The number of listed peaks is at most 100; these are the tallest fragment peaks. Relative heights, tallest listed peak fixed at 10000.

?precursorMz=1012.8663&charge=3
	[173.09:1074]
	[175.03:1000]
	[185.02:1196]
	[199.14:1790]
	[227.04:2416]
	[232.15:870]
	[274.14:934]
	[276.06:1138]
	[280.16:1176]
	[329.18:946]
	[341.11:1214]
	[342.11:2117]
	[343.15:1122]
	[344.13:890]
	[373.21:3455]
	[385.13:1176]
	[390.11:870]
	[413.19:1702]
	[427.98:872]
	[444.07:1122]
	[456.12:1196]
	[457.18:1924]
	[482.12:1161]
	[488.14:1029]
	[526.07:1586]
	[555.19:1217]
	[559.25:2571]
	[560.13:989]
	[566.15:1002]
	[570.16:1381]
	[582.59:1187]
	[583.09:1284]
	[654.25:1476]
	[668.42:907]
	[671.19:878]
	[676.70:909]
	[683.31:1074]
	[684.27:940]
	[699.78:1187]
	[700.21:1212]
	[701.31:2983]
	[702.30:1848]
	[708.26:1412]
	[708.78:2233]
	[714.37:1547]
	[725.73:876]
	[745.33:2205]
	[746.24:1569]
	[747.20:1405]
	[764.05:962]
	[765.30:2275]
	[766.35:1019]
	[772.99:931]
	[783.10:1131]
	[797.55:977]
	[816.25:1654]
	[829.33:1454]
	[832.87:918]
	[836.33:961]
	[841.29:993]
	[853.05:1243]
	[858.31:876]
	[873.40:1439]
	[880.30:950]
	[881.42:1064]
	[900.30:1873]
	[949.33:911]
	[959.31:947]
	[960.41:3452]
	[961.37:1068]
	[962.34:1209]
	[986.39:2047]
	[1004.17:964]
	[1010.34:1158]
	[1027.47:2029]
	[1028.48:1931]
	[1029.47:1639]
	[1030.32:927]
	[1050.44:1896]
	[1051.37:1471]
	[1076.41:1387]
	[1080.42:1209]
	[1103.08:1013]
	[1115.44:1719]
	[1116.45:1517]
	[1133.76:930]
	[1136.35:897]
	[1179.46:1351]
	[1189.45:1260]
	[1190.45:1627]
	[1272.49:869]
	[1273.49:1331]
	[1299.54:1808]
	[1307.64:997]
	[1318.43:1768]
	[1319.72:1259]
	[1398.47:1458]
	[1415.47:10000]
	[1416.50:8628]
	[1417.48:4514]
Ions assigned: 175.03 [y1 +R], 274.14 [y2 +V], 373.21 [y3 +V], 488.14 [y4 +D], 559.25 [y5 +A], 745.33 [y6 +W], 873.40 [y7 +Q], 960.41 [y8 +S], 1189.45 [y10 +ND], 1318.43 [y11 +E], 1415.47 [y12 +P], 765.30 [y13++ +L], 900.30 [y16++ +SLA], 227.04 [b2 +LL], 342.11 [b3 +D], 570.16 [b5 +VE], 683.31 [b6 +L], 1027.47 [b9 +SKE], 881.42 [b8-NH3], 1307.64 [b12-NH3], 199.14 [a2], 413.19 [a4], 560.13 [y5 M+1], 961.37 [y8 M+1], 1416.50 [y12 M+1]
Leading candidate: LLDVELSKEPISLALPENDSQWADVVR (confident)
PTMs: none | Share of listed intensity explained: 37% | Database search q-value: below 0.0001 | Organism: Trichodesmium erythraeum | Order not fixed by the main ion series: V4-E5, S7-E9, P10-I11, S12-A14, N18-D19

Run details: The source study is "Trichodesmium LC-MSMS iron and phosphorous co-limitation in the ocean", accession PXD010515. The sample was sourced from Trichodesmium erythraeum IMS101. The sample: strain: IMS101. Digested with trypsin. Instrument for these spectra: Orbitrap Fusion. Fragment tolerance: 0.5 m/z.